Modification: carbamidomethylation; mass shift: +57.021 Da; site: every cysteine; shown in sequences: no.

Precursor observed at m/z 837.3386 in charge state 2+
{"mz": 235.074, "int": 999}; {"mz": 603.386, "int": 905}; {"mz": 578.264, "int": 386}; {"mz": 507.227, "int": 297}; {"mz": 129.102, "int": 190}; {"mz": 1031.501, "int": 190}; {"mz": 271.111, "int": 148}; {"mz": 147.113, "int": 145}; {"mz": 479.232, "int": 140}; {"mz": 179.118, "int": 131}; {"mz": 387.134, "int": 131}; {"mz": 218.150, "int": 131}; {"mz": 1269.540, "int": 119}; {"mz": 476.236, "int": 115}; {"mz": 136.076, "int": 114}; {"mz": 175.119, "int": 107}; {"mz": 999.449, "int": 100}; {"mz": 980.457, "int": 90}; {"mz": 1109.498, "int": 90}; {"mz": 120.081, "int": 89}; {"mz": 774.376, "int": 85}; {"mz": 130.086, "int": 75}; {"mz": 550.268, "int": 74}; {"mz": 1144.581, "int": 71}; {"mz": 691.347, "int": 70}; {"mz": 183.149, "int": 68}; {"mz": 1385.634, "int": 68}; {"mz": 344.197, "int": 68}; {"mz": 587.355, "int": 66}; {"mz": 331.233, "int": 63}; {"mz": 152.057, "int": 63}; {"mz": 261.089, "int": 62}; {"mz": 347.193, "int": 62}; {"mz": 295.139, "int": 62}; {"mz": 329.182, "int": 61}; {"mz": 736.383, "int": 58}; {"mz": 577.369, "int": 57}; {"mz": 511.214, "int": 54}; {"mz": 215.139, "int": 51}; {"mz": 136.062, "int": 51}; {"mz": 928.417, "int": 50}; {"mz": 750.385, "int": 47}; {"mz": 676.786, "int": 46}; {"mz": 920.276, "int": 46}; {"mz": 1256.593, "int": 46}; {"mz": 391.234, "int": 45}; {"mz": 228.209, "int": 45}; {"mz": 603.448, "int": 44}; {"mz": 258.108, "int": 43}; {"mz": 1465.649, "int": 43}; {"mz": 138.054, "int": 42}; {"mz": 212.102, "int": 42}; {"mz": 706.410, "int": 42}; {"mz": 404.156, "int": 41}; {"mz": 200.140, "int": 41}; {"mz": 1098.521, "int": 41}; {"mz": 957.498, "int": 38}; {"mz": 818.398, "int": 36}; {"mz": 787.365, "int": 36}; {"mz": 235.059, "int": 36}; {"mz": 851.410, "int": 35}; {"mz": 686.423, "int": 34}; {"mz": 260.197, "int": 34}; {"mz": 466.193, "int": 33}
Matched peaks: y1 +K (147.113), y2 +A (218.150), y3 +E (347.193), y4 +E (476.236), y6 +FI (736.383), y7 +D (851.410), y8 +E (980.457), y9 +E (1109.498), y10 +C (1269.540), b3 +EGA (258.108), y1-18 (129.102), y1-17 (130.086), y2-18 (200.140), y3-18 (329.182), b4-18 (387.134), b8-18 (920.276), F immonium (120.081)
Peptide: EGAM[+15.9949]CEEDFIEEAK (confidence 99%)
PTMs: oxidation on M4; Molecular formula: C68H104N16O29S2; Calculated monoisotopic mass: 1672.6597 Da; Precursor mass error: +1.8 ppm; Intensity explained: 22%; Cleavages seen: 10 of 13; From protein: Tyrosine-protein kinase Tec (TEC, P42680); Location: 402-415; Protein's organism: Homo sapiens; Residues whose order the peaks leave open: E1-A3, F9-I10

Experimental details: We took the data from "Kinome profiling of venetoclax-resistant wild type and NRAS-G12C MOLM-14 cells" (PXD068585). The sample analysed here came from Homo sapiens. Conditions of this sample: strain: MOLM-14; material: cells; genotype: NRAS G12C; extract: multiplexed kinase inhibitor bead enrichment. Digestion: trypsin. Acquired on Q Exactive HF with HCD.